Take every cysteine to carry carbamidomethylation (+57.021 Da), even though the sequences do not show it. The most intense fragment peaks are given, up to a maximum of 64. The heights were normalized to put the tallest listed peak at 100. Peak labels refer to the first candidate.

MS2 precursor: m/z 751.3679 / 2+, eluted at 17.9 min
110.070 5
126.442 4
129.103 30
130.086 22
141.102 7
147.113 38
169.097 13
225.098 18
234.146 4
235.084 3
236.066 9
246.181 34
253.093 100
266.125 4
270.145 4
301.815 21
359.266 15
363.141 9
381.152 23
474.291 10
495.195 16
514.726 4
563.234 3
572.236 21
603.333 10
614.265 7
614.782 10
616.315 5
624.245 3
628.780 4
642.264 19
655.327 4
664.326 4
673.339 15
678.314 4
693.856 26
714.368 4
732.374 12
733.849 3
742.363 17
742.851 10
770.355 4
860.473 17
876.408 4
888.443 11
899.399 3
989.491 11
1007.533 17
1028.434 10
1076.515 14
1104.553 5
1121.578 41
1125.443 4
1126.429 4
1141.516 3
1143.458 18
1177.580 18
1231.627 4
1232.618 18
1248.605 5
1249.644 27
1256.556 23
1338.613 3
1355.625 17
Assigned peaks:
110.070,immonium H
129.103,y1-H2O
130.086,y1-NH3
147.113,y1
225.098,a2
235.084,b2-H2O
246.181,y2
253.093,b2
266.125,HQ internal
359.266,y3
363.141,b3-H2O
381.152,b3
474.291,y4
495.195,b4
514.726,b8^2
563.234,b9-H2O^2
572.236,b9^2
603.333,y5
614.265,a5
616.315,y10-H2O^2
624.245,b5-H2O
628.780,b10^2
642.264,b5
678.314,b11^2
693.856,y11^2
714.368,y6-H2O
732.374,y6
742.363,precursor-H2O^2
742.851,precursor-NH3^2
770.355,b6
860.473,y7
899.399,b7
1007.533,y8
1028.434,b8
1104.553,y9-NH3
1121.578,y9
1125.443,b9-H2O
1126.429,b9-NH3
1143.458,b9
1231.627,y10-H2O
1232.618,y10-NH3
1249.644,y10
1256.556,b10
1338.613,b11-NH3
1355.625,b11
Leading candidate: DHQNFKEEDIVK (confidence 99%)
Modified residues: none; Molecular formula: C65H100N18O23; Theoretical neutral mass: 1500.7209 Da; Precursor mass error: +0.2 ppm; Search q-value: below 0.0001; Protein match: Uncharacterized protein (SMACR_07978, A0A8S8ZTL5); Precursor neutral mass: 1500.721 Da

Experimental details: Sample origin: Sordaria macrospora. The sample: strain: R19027 (wild type); genotype: wild type; genome: PRJNA391581; material: mycelium; time: 7 days; medium: BMM liquid medium; method: trypsin digestion, pH 8. For digestion, trypsin was used.